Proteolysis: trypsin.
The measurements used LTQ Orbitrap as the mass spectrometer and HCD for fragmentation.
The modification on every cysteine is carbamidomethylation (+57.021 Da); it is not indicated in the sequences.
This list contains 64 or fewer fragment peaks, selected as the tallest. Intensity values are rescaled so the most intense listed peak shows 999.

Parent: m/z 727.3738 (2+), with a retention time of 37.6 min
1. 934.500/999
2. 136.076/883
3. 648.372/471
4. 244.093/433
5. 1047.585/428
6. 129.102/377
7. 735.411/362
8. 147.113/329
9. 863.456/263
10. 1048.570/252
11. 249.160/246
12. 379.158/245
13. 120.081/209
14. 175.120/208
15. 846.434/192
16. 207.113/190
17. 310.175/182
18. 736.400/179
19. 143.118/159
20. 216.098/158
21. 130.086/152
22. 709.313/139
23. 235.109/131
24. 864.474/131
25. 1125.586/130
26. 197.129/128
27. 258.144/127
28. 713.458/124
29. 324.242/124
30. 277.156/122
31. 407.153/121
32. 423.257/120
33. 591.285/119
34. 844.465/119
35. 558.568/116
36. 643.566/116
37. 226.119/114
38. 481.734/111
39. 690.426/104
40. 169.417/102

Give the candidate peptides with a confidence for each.
GN(+0.98)AYLAQSPQLYK
Probability: 0.98

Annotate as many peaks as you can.
  934.500 y8+
  136.076 immonium Y
  648.372 y5+
  244.093 b3+
  1047.585 y9+
  129.102 y1-H2O+
  735.411 y6+
  147.113 y1+
  863.456 y7+
  249.160 internal-YL-CO
  379.158 a4+
  846.434 y7-NH3+
  207.113 internal-AY-CO
  310.175 y2+
  216.098 a3+
  130.086 y1-NH3+
  235.109 internal-AY
  277.156 internal-YL
  407.153 b4+
  423.257 y3+
  591.285 b6+
  226.119 internal-PQ

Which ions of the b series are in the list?
b3, b4 and b6.

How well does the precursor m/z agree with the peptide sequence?
Expected m/z 727.3697; deviation +5.6 ppm.

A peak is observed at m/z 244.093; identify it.
Ion b3+ is the peak at m/z 244.093: the first 3 residues (GNA), charge 1+.